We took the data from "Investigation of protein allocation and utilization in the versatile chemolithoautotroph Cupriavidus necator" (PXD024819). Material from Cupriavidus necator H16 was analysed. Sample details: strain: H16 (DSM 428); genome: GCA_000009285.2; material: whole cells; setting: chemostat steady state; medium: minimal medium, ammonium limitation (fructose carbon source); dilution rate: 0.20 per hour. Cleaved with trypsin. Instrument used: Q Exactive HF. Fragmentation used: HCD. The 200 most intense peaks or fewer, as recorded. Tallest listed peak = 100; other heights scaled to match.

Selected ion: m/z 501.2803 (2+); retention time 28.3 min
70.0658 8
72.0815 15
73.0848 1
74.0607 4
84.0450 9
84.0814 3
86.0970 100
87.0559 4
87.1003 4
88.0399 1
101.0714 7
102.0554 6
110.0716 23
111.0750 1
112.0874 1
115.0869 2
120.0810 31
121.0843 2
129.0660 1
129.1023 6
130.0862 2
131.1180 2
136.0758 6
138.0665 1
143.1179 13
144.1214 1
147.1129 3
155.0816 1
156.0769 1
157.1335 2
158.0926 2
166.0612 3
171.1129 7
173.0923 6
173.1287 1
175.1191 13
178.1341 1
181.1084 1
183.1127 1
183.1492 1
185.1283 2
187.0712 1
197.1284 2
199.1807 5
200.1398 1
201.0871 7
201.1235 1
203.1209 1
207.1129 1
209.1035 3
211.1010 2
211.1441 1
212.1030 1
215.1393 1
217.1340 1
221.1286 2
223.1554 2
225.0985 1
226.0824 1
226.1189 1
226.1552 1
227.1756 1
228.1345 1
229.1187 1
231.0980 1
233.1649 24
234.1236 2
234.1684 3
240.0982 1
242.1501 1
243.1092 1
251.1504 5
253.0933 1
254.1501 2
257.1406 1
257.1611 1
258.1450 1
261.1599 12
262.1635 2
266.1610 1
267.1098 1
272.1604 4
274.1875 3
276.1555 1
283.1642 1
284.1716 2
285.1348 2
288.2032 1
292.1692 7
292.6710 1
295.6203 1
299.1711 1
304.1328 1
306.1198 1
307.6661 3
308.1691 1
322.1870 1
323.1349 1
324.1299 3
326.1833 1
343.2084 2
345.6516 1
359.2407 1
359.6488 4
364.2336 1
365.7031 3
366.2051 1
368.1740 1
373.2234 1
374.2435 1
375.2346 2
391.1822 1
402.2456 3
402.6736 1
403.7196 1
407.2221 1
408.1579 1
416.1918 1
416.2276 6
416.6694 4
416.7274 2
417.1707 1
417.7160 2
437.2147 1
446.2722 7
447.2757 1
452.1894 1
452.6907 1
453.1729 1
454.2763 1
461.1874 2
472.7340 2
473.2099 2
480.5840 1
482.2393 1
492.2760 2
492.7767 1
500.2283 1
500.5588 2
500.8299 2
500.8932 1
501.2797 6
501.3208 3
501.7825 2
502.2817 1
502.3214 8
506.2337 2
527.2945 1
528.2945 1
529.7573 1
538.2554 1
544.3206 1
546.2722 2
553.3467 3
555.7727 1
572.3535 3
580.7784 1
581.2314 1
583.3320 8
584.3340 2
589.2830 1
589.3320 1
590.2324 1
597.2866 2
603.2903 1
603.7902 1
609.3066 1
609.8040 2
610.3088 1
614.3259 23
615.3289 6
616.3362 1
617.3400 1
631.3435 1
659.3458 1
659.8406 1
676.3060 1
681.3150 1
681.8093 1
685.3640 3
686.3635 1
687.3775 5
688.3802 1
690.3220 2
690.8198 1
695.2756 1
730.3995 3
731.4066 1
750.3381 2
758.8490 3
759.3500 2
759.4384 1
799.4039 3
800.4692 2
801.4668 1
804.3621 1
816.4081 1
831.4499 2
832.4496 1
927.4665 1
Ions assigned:
74.0607  immonium T
86.0970  immonium L/I
87.1003  immonium L/I M+1
110.0716  immonium H
111.0750  immonium H M+1
112.0874  immonium R-NH3
120.0810  immonium F
121.0843  immonium F M+1
143.1179  a2
144.1214  a2 M+1
157.1335  int(AL-CO)
158.0926  y1-NH3
171.1129  b2
175.1191  y1
185.1283  int(AL)
197.1284  int(LT-H2O)
215.1393  int(LT)
225.0985  int(HS)
254.1501  b3-H2O
257.1406  int(FH-CO)
272.1604  b3
283.1642  y5-H2O 2+
285.1348  int(FH)
288.2032  y2
292.1692  y5 2+
292.6710  y5 2+ M+1
359.2407  y3
365.7031  y6 2+
366.2051  y6 2+ M+1
407.2221  y7-H2O 2+
416.2276  y7 2+
416.7274  y7 2+ M+1
446.2722  y4
447.2757  y4 M+1
492.2760  prec-H2O 2+
492.7767  prec-H2O 2+ M+1
501.2797  prec 2+
501.7825  prec 2+ M+1
502.2817  prec 2+ M+2
583.3320  y5
584.3340  y5 M+1
730.3995  y6
731.4066  y6 M+1
831.4499  y7
832.4496  y7 M+1
Suggested sequence: GLTFHSALR
Est. probability: 0.99
Precursor mass error: +0.6 ppm
Matched intensity: 44%
Bond coverage: 7 of 8
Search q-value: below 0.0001
From protein: DNA-directed RNA polymerase subunit beta (rpoB, Q0K606)
Residues: 93-101
Neutral mass: 1000.546 Da
Residues whose order the peaks leave open: G1-L2
Probable second peptide in the scan: RDAAFDAGM(+15.99)PIPAR/3 at m/z 501.92, with y3 343.2084, y5 553.3467, b6 676.3060, b8 804.3621